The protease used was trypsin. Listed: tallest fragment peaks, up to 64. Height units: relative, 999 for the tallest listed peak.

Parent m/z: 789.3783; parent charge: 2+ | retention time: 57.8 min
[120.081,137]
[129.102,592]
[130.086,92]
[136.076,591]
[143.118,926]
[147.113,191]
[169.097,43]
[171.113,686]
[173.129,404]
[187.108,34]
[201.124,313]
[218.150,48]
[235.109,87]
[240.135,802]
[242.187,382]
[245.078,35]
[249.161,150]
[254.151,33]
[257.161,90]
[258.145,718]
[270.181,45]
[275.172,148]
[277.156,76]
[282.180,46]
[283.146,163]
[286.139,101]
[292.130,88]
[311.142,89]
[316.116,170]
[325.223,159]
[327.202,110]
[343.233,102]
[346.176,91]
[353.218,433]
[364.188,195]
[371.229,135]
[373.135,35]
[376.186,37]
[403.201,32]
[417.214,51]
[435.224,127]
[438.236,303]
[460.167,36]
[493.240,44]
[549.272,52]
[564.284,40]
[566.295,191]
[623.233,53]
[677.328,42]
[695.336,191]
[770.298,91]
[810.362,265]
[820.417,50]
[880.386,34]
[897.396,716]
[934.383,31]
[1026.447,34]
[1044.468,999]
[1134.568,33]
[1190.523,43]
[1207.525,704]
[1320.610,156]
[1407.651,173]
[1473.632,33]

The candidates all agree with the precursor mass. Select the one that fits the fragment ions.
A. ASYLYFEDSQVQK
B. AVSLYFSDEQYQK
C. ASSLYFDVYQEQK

B - AVSLYFSDEQYQK.

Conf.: 0.99
Explained peaks:
1044.468 y8
143.118 a2
240.135 b3-H2O
258.145 b3
897.396 y7
1207.525 y9
171.113 b2
129.102 y1-H2O
136.076 imm. Y
353.218 b4-H2O
173.129 internal SL-CO
201.124 internal SL
438.236 y3
810.362 y6
364.188 internal SLY
147.113 y1
566.295 y4
695.336 y5
1407.651 y11
283.146 internal YF-CO
1320.610 y10
249.161 internal LY-CO
275.172 y2
120.081 imm. F
371.229 b4
343.233 a4
130.086 y1-NH3
346.176 internal SLY-H2O
257.161 y2-H2O
311.142 internal YF
292.130 internal QY
235.109 internal FS
277.156 internal LY
549.272 y4-NH3
169.097 internal VS-H2O
677.328 y5-H2O
460.167 internal SDEQ
245.078 internal DE
373.135 internal DEQ
187.108 internal VS
1026.447 y8-H2O